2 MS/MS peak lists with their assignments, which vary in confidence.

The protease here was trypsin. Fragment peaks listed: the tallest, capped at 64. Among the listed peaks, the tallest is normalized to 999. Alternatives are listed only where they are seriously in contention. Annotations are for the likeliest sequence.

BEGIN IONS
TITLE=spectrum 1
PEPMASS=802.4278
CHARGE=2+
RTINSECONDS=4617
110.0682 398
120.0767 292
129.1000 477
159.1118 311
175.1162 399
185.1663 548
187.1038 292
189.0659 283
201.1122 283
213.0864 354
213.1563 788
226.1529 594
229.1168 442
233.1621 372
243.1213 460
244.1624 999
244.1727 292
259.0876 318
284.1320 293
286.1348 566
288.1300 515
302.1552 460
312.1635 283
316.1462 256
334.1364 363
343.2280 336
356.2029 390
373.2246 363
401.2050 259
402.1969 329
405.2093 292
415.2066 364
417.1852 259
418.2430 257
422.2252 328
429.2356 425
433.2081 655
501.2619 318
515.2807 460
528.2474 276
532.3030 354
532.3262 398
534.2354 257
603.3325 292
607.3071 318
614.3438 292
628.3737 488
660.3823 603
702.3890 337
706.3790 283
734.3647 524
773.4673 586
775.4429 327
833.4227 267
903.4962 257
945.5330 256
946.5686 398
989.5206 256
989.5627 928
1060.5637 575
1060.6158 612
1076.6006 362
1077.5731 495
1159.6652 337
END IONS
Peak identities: 660.38 [y5]; 773.47 [y6]; 1060.56 [y9]; 175.12 [y1]; 532.33 [y4]; 1159.67 [y10]; 159.11 [a2]; 418.24 [y3-NH3]; 316.15 [b3]
Sequence: SVEEVASELQPFLR
Conf.: 0.90
Chemical formula: C71H114N18O24
Calculated mass: 1602.8253 Da
Share of listed intensity explained: 14%
Bonds covered: 7 of 13

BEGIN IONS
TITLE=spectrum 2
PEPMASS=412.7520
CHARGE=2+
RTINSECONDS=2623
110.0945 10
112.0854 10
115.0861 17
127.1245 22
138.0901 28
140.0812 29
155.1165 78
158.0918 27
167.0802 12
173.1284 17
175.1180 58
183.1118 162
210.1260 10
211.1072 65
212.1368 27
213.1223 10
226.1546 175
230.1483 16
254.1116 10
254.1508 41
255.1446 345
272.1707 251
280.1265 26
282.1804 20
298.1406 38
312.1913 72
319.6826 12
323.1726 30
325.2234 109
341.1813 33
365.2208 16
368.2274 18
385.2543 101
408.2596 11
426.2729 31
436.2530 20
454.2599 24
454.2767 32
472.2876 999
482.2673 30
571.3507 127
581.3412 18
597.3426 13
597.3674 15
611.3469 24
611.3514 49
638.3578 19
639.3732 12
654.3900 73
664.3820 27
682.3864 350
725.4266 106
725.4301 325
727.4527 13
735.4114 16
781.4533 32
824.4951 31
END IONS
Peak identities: 255.14 [y2-NH3]; 725.43 [y7]; 272.17 [y2]; 385.25 [y3]; 341.18 [internal VSGP]; 824.50 [parent]; 368.23 [y3-NH3]; 112.09 [Imm-R-NH3]
Sequence: VVSGPLRP
Conf.: 0.60
Close rivals: PIQTIPR (confidence 0.15)